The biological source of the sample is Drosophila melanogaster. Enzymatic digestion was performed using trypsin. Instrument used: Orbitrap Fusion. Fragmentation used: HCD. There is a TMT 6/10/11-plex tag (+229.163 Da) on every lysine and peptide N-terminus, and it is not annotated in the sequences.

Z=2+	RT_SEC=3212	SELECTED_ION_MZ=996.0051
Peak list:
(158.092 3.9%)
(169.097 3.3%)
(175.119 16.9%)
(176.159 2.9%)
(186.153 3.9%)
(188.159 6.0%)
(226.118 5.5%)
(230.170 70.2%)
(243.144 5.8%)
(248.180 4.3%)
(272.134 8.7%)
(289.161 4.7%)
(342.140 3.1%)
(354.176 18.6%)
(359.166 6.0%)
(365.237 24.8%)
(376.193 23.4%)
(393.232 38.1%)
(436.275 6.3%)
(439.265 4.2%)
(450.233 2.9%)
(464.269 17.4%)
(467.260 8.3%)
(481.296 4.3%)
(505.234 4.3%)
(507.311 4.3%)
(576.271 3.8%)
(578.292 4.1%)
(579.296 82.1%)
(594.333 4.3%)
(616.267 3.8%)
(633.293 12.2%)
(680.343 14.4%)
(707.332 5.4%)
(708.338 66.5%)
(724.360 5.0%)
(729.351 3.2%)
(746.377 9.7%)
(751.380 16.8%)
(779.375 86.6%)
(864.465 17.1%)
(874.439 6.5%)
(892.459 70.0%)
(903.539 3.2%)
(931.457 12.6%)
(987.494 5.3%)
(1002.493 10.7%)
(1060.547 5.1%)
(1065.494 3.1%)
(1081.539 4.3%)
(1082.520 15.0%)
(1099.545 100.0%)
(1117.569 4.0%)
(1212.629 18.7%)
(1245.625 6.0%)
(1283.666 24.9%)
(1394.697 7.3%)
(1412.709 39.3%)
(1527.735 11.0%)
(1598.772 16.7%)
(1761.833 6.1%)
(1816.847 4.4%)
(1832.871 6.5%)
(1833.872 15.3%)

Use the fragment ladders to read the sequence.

The 2+ precursor ion, m/z 996.0051, has neutral mass 1989.996 Da.

y ions read from the C-terminal end; the starting point is water plus a proton (19.018):
y1 175.119: +156.101 = R
y2 289.161: +114.042 = N
y3 376.193: +87.032 = S
y4 505.234: +129.041 = E
y5 576.271: +71.037 = A
y6 633.293: +57.022 = G
y7 746.377: +113.084 = L/I
y8 874.439: +128.062 = Q
y9 931.457: +57.018 = G
y10 1002.493: +71.036 = A
y11 1099.545: +97.052 = P
y12 1212.629: +113.084 = L/I
y13 1283.666: +71.037 = A
y14 1412.709: +129.043 = E
y15 1527.735: +115.026 = D
y16 1598.772: +71.037 = A
Remainder from the last y ion to MH+: 392.23 = Y with the terminal +229.16

b series from the N-terminal end, starting value H+ (1.007):
b1 393.232: +392.225 = Y with the terminal +229.16
b2 464.269: +71.037 = A
b3 579.296: +115.027 = D
b4 708.338: +129.042 = E
b5 779.375: +71.037 = A
b6 892.459: +113.084 = L/I
b8 1060.547: +168.088 = a gap, perhaps A + P
b9 1117.569: +57.022 = G
b10 1245.625: +128.056 = Q

Calculated mass 1989.996 Da; matched peptide YADEALPAGQLGAESNR. Note that the steps do not separate L from I.

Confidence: 99%
Peak labels: 175.119 = y(1), 289.161 = y(2), 376.193 = y(3), 505.234 = y(4), 576.271 = y(5), 633.293 = y(6), 746.377 = y(7), 874.439 = y(8), 931.457 = y(9), 1002.493 = y(10), 1099.545 = y(11), 1212.629 = y(12), 1283.666 = y(13), 1412.709 = y(14), 1527.735 = y(15), 1598.772 = y(16), 393.232 = b(1), 464.269 = b(2), 579.296 = b(3), 708.338 = b(4), 779.375 = b(5), 892.459 = b(6), 1060.547 = b(8), 1117.569 = b(9), 1245.625 = b(10), 158.092 = y(1)-NH3, 272.134 = y(2)-NH3, 359.166 = y(3)-NH3, 616.267 = y(6)-NH3, 729.351 = y(7)-NH3, 1081.539 = y(11)-H2O, 1082.520 = y(11)-NH3, 1394.697 = y(14)-H2O, 365.237 = a(1), 436.275 = a(2), 680.343 = a(4), 751.380 = a(5), 864.465 = a(6), 987.494 = precursor-NH3++, 169.097 = int PA, 226.118 = int PAG, 354.176 = int PAGQ, 467.260 = int PAGQL, 230.170 = cleaved tag